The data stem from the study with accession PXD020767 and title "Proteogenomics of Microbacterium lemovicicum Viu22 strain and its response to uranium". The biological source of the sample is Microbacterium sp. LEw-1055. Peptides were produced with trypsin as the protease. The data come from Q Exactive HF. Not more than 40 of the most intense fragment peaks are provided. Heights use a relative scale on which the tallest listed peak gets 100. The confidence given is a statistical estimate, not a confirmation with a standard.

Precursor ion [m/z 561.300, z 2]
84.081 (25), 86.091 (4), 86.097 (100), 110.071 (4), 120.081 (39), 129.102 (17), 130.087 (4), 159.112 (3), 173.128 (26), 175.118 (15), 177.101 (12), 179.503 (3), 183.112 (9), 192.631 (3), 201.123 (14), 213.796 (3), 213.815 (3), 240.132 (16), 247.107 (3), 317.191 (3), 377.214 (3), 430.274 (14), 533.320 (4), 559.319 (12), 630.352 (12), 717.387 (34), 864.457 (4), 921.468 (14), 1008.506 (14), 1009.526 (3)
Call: LSGFSAELAAR (prob. 0.99)
Modifications: none | Elemental formula: C49H80N14O16 | Matched intensity: 78% | Bonds covered: 9 of 10 | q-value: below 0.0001 | Observed mass: 1120.585 Da
Matched peaks: L/I immonium (86.097); F immonium (120.081); a2 (173.128); y1 (175.118); b2-18 (183.112); b2 (201.123); b3-18 (240.132); y3 (317.191); y4 (430.274); y5 (559.319); y6 (630.352); y7 (717.387); y8 (864.457); y9 (921.468); y10 (1008.506)